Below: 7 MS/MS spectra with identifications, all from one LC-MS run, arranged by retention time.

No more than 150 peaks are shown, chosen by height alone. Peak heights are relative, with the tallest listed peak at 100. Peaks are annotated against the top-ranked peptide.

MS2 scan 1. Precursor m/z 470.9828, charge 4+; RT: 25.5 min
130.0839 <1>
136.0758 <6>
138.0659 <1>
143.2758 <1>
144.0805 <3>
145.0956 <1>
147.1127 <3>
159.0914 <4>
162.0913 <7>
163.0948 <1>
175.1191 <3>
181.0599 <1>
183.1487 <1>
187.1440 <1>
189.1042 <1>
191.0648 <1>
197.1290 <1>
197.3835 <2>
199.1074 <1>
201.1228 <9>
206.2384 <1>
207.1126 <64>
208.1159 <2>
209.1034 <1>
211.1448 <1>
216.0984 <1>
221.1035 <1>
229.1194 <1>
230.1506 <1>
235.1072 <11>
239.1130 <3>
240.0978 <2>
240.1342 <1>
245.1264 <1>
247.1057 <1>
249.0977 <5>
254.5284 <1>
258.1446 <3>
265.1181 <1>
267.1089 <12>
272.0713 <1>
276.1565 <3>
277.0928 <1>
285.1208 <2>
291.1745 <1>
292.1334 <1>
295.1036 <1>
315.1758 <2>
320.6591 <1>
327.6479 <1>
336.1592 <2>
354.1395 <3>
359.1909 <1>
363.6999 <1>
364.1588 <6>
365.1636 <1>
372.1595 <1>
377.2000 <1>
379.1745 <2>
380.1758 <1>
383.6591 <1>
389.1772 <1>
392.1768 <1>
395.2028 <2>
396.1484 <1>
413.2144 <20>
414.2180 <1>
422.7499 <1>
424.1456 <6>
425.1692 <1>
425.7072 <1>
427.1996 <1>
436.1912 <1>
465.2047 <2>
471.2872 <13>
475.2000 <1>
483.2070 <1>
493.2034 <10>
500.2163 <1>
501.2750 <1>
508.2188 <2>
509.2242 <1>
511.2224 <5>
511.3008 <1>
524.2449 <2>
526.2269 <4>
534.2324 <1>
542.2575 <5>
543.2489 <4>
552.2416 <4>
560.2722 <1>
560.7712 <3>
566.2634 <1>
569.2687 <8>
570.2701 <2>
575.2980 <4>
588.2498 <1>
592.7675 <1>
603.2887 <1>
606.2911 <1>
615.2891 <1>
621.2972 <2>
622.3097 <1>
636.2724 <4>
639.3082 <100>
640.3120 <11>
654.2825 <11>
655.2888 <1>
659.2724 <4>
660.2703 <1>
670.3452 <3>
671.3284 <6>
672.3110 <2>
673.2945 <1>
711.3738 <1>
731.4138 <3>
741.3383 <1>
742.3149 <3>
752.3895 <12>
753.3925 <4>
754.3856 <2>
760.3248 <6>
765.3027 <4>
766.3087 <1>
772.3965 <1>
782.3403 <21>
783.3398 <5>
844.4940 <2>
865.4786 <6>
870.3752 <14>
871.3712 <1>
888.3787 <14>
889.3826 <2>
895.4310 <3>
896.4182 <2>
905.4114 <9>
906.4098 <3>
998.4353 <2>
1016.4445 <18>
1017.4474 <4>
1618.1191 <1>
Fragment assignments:
147.1127: y1 +K
276.1565: y2 +E
413.2144: y3 +H
207.1126: y3^2
542.2575: y4 +E
639.3082: y5 +P
752.3895: y6 +L
865.4786: y7 +L
235.1072: b2 +SF
659.2724: b6
760.3248: b7 +T
888.3787: b8 +Q
1016.4445: b9 +Q
130.0839: y1-NH3
258.1446: y2-H2O
395.2028: y3-H2O
524.2449: y4-H2O
621.2972: y5-H2O
742.3149: b7-H2O
870.3752: b8-H2O
998.4353: b9-H2O
500.2163: b9-NH3^2
183.1487: internal LP-CO
209.1034: internal HA
211.1448: internal LP
239.1130: internal EH-CO
249.0977: internal EH-H2O
267.1089: internal EH
354.1395: internal SEH
364.1588: internal PEH
396.1484: internal EHE
493.2034: internal PEHE
365.1636: internal PEH M+1
414.2180: y3 M+1
640.3120: y5 M+1
660.2703: b6 M+1
753.3925: y6 M+1
871.3712: b8-H2O M+1
889.3826: b8 M+1
1017.4474: b9 M+1
Matches:
1. SFSEHATQQLLPEHEK - 99%

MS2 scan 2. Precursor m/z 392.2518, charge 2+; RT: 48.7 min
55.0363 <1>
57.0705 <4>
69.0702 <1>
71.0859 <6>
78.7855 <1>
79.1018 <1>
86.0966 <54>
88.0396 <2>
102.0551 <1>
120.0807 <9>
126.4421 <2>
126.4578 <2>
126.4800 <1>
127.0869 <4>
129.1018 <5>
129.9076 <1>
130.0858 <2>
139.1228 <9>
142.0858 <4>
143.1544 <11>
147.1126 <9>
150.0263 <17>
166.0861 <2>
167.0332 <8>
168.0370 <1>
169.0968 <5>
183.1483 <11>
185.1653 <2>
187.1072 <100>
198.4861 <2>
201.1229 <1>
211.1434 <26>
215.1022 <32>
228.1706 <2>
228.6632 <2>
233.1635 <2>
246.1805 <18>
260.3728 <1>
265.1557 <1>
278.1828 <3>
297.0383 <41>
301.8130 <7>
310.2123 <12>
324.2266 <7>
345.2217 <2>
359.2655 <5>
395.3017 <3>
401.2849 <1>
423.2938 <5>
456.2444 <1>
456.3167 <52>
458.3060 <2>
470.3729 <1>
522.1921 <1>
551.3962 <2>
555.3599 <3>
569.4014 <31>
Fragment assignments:
147.1126: y1 +K
246.1805: y2 +V
359.2655: y3 +L
456.3167: y4 +P
228.6632: y4^2
569.4014: y5 +I
215.1022: b2 +DV
129.1018: y1-H2O
130.0858: y1-NH3
228.1706: y2-H2O
88.0396: a1
187.1072: a2
183.1483: internal IP-CO
211.1434: internal IP
310.2123: internal VIP
324.2266: internal IPL
423.2938: internal VIPL
86.0966: imm(L/I)
Matches:
1. DVIPLVK - 99%

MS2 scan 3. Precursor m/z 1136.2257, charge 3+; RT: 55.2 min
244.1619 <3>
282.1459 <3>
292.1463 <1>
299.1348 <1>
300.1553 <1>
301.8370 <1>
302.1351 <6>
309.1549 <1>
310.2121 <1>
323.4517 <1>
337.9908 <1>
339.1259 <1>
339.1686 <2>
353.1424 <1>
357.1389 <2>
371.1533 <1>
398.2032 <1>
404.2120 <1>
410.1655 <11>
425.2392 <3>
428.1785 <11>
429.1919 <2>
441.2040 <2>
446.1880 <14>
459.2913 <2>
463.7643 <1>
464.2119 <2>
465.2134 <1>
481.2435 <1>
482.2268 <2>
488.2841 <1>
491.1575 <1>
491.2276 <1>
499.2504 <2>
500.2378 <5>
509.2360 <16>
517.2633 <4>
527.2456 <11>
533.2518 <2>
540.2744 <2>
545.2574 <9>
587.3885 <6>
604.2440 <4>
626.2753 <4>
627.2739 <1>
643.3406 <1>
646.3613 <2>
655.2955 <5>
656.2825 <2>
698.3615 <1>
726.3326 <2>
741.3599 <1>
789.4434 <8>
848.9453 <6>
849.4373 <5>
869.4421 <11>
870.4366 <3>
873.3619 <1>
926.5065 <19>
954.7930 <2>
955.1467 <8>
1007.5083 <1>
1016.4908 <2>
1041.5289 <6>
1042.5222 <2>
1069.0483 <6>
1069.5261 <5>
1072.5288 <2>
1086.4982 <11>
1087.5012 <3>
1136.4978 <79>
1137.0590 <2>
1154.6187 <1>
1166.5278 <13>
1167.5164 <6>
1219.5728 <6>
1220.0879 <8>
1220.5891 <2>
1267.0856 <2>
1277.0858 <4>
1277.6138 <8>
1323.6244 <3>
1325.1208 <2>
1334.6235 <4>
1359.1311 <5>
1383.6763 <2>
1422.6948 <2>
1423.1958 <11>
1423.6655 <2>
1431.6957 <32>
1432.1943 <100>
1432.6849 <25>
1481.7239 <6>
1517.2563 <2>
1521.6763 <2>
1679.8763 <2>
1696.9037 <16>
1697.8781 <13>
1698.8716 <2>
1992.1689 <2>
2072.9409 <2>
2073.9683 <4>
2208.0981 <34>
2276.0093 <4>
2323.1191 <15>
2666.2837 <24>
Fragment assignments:
459.2913: y4
587.3885: y5 +K
789.4434: y7 +SD
1696.9037: y15
848.9453: y15^2
1069.0483: y19^2
2208.0981: y20 +A
2323.1191: y21 +D
1219.5728: y22^2 +D
1277.0858: y23^2 +D
2666.2837: y24 +I
1431.6957: y26^2 +PV
446.1880: b5
545.2574: b6 +V
1679.8763: y15-NH3
1325.1208: y24-NH3^2
1422.6948: y26-H2O^2
1423.1958: y26-NH3^2
357.1389: b4-H2O
428.1785: b5-H2O
527.2456: b6-H2O
517.2633: a6
282.1459: internal EAV-H2O
300.1553: internal EAV
302.1351: internal TEA
310.2121: internal PVI
425.2392: internal PVID
655.2955: internal PVIDDD
1432.1943: y26^2 M+1
1432.6849: y26^2 M+2
Matches:
1. GSTEAVPVIDDDAPVEDPIRPEEADSDKQLAK - 90%

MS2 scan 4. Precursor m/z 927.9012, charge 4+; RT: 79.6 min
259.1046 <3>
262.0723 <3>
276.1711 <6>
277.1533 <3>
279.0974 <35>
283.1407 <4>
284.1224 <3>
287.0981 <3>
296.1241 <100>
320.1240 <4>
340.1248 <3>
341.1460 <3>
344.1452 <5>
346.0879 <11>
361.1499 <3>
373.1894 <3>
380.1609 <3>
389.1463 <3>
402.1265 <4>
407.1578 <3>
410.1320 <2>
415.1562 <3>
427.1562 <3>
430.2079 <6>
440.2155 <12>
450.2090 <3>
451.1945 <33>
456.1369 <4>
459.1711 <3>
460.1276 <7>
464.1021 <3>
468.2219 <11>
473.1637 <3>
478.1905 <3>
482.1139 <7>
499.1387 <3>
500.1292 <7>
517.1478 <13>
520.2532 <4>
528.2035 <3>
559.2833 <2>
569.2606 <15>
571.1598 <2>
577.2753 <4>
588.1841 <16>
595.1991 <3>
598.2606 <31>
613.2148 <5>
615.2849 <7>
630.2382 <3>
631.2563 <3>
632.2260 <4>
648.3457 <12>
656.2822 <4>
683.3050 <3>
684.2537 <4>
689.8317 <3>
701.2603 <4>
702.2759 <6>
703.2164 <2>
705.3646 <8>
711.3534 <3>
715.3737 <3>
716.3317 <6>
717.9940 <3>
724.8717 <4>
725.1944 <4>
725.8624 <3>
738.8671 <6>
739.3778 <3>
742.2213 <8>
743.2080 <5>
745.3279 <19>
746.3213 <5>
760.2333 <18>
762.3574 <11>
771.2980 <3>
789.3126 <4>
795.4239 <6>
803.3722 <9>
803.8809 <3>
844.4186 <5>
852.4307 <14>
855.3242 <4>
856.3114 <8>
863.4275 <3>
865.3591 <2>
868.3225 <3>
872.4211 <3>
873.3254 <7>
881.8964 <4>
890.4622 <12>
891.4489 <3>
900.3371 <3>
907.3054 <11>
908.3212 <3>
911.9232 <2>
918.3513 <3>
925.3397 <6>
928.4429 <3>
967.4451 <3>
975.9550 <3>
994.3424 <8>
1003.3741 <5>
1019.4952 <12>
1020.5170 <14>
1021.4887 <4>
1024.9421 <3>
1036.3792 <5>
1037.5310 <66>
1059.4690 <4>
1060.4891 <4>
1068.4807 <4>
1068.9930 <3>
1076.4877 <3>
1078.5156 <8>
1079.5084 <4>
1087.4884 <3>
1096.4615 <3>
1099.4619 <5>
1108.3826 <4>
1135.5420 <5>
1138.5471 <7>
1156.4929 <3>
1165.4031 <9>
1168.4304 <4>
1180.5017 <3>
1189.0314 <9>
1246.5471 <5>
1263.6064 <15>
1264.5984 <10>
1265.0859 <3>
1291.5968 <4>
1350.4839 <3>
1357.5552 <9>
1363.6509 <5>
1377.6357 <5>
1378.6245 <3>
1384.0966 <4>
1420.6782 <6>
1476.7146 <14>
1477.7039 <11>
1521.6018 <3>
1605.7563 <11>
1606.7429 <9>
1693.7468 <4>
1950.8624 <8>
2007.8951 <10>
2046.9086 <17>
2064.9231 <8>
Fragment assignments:
296.1241: y2 +YN
868.3225: y7
925.3397: y8 +G
1168.4304: y11 +GDA
468.2219: b6
615.2849: b7 +F
762.3574: b8 +F
890.4622: b9 +K
1037.5310: b10 +F
1263.6064: b12 +PE
1377.6357: b14 +GG
1476.7146: b15 +V
738.8671: b15^2
1605.7563: b16 +E
803.3722: b16^2
1950.8624: b20
975.9550: b20^2
2007.8951: b21 +G
2064.9231: b22 +G
1068.4807: b23^2 +A
279.0974: y2-NH3
908.3212: y8-NH3
380.1609: b5-NH3
450.2090: b6-H2O
451.1945: b6-NH3
598.2606: b7-NH3
745.3279: b8-NH3
872.4211: b9-H2O
1019.4952: b10-H2O
559.2833: b11-NH3^2
881.8964: b18-NH3^2
967.4451: b20-NH3^2
2046.9086: b22-H2O
1059.4690: b23-H2O^2
1189.0314: b26-NH3^2
1384.0966: b30-NH3^2
276.1711: internal FK
277.1533: internal LY
284.1224: internal PEG
287.0981: internal GND
320.1240: internal FGD
341.1460: internal PEGG
344.1452: internal DDL
346.0879: internal DDD
459.1711: internal DDDL
460.1276: internal NDDD
520.2532: internal PGAFF
648.3457: internal PGAFFK
803.8809: b16^2 M+1
Matches:
1. NAGPGAFFKFPEGGVESSGNGGAGNSFGDAGNDDDLYN - 90%

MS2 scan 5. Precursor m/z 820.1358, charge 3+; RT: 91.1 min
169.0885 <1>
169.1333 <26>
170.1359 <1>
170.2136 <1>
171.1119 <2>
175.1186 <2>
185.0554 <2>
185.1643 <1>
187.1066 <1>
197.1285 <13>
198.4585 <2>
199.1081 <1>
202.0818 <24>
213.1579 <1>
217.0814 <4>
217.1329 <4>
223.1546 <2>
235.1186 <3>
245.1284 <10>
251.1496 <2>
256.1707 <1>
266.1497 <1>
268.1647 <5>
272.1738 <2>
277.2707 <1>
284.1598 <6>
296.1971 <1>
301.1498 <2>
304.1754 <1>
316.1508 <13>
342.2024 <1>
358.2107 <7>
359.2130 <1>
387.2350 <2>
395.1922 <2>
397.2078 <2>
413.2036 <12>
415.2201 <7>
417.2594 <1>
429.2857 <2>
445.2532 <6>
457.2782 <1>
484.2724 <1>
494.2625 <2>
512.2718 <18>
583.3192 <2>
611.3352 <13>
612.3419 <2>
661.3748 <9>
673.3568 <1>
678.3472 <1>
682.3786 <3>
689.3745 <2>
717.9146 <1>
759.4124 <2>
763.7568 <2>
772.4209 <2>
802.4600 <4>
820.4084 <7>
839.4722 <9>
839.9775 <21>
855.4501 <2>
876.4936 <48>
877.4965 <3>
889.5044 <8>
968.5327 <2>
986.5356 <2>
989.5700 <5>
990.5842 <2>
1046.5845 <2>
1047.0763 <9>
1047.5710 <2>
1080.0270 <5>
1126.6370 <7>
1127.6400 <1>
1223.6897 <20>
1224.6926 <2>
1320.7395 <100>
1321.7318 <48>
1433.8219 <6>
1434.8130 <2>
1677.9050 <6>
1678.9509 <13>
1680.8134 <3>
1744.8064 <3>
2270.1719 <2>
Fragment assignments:
175.1186: y1 +R
876.4936: y7
989.5700: y8 +I
1126.6370: y9 +H
1223.6897: y10 +P
1320.7395: y11 +P
1433.8219: y12 +L
839.4722: y14^2 +PF
1046.5845: y18^2
171.1119: b2 +VA
268.1647: b3 +P
682.3786: b7
245.1284: y2-NH3
358.2107: y3-NH3
169.1333: internal PV-CO
187.1066: internal VS
197.1285: internal PV
217.0814: internal SE
223.1546: internal HI-CO
235.1186: internal PH
251.1496: internal HI
266.1497: internal PVS-H2O
284.1598: internal PVS
296.1971: internal VVP
316.1508: internal VSE
413.2036: internal PVSE
415.2201: internal VSEV
445.2532: internal LPPH
457.2782: internal VPFL
512.2718: internal PVSEV
611.3352: internal PVSEVV
689.3745: internal PFLPPH
170.1359: internal PV-CO M+1
359.2130: y3-NH3 M+1
612.3419: internal PVSEVV M+1
877.4965: y7 M+1
1127.6400: y9 M+1
1224.6926: y10 M+1
1321.7318: y11 M+1
1434.8130: y12 M+1
Matches:
1. VAPVSEVVPFLPPHIPQIYISR - 99%

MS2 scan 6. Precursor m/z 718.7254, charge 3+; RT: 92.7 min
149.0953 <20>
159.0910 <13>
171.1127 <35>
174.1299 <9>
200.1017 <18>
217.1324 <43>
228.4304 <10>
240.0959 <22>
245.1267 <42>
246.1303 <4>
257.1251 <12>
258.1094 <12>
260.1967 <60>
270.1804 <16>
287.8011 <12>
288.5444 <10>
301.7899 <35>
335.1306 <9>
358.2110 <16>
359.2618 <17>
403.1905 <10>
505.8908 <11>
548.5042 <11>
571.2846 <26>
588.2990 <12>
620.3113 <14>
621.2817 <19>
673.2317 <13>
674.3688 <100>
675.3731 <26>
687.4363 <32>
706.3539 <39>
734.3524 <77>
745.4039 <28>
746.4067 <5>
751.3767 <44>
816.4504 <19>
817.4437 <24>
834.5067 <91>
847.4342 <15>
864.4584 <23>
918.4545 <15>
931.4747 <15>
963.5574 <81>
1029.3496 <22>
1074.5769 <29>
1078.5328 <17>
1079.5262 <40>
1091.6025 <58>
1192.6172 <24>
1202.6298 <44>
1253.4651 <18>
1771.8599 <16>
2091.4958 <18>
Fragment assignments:
260.1967: y2 +LK
359.2618: y3 +V
687.4363: y6 +NTL
834.5067: y7 +F
963.5574: y8 +E
1091.6025: y9 +Q
171.1127: b2 +IG
270.1804: b3 +V
751.3767: b7
864.4584: b8 +L
1074.5769: y9-NH3
1202.6298: y10-NH3
571.2846: b6-NH3
734.3524: b7-NH3
847.4342: b8-NH3
200.1017: internal AQ
240.0959: internal QE-H2O
257.1251: internal QQ
258.1094: internal QE
Matches:
1. IGVFGNYLAQQEFNTLVLK - 99%

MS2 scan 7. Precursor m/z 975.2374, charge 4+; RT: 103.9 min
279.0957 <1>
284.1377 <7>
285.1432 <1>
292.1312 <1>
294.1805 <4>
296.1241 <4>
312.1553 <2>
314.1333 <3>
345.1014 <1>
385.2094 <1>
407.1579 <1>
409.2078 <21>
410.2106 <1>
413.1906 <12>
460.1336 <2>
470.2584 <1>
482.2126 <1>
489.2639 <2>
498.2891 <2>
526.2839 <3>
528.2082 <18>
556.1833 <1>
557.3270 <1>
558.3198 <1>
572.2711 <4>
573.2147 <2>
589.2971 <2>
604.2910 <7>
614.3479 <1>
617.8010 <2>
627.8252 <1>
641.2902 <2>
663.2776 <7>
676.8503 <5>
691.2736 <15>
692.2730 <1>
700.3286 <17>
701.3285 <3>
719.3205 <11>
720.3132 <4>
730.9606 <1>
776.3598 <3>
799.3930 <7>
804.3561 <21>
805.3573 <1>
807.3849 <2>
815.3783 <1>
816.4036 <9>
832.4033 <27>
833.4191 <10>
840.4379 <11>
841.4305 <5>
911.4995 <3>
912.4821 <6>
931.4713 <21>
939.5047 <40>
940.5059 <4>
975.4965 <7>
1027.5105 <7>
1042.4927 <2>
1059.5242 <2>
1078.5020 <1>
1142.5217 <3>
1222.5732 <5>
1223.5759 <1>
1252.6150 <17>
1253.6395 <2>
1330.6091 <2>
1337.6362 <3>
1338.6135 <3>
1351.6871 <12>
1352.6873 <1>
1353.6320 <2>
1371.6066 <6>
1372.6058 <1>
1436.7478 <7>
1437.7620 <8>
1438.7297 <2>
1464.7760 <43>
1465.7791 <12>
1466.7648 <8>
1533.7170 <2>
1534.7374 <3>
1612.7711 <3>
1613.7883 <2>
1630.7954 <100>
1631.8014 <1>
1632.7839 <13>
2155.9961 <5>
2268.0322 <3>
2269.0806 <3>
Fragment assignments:
489.2639: y4
604.2910: y5 +D
719.3205: y6 +D
832.4033: y7 +I
931.4713: y8 +V
1059.5242: y9 +Q
1222.5732: y10 +Y
1337.6362: y11 +D
1533.7170: y13 +PV
1630.7954: y14 +P
557.3270: b4
614.3479: b5 +G
840.4379: b7 +PE
939.5047: b8 +V
470.2584: b8^2
1252.6150: b11 +PSE
1351.6871: b12 +V
1464.7760: b13 +L
815.3783: y7-NH3
1042.4927: y9-NH3
1612.7711: y14-H2O
807.3849: y14-NH3^2
617.8010: b11-H2O^2
279.0957: internal DY
284.1377: internal PW
292.1312: internal YQ
294.1805: internal PPV
296.1241: internal PSE-H2O
312.1553: internal PVD
314.1333: internal PSE
345.1014: internal DDN
407.1579: internal DYQ
409.2078: internal PPVD
460.1336: internal DDND
526.2839: internal PSEVL
528.2082: internal PWED
572.2711: internal PPVDY
691.2736: internal PWEDY
700.3286: internal PPVDYQ
804.3561: internal PWEDYI
285.1432: internal PW M+1
410.2106: internal PPVD M+1
692.2730: internal PWEDY M+1
701.3285: internal PPVDYQ M+1
805.3573: internal PWEDYI M+1
940.5059: b8 M+1
1223.5759: y10 M+1
1352.6873: b12 M+1
1465.7791: b13 M+1
1613.7883: y14-H2O M+1
1631.8014: y14 M+1
Matches:
1. TRWIGPEVPSEVLPWEDYIPPVDYQVIDDNDIK - 99%

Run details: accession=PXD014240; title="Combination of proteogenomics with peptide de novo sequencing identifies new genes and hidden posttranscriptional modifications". The biological material was derived from Sordaria macrospora. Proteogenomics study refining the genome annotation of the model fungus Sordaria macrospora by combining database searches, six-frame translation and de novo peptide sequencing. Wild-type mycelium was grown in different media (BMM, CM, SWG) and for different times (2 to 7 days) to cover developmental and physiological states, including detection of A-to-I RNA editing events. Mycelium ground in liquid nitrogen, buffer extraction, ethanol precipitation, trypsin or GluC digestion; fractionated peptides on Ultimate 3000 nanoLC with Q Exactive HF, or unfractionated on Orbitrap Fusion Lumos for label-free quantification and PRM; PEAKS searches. The sample: strain: R19027 (wild type); genotype: wild type; genome: PRJNA391581; material: mycelium; time: 7 days; medium: BMM liquid medium; method: trypsin digestion, pH 8. The proteins underwent trypsin digestion.